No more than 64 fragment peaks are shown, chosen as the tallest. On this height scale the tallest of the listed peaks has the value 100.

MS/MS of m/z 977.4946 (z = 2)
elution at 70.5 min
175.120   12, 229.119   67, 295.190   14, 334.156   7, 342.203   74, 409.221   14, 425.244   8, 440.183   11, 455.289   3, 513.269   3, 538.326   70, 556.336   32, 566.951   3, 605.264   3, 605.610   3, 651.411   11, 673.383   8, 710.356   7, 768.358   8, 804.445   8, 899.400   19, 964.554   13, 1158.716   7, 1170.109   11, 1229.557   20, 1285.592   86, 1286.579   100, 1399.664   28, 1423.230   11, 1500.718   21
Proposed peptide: DILLTIGSEIM[+15.9949]ASANSFR
Reliability: fairly high
Lower-ranked matches: nothing close
PTMs: oxidation on M11 | Monoisotopic mass: 1952.9877 Da | Matched intensity: 57% | Order taken from the database: D1-I2, G7-I10, M11-N15, S16-F17
Fragment matches: 175.12 (y_1) | 409.22 (y_3) | 899.40 (y_8) | 1285.59 (y_12) | 229.12 (b_2) | 342.20 (b_3) | 455.29 (b_4) | 556.34 (b_5) | 538.33 (b_5-H2O) | 651.41 (b_6-H2O)

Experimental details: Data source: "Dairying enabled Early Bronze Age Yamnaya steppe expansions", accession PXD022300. Sample details: organism: Homo sapiens; material: dental calculus (ancient). The digesting enzyme was trypsin. Instrument | Q Exactive HF.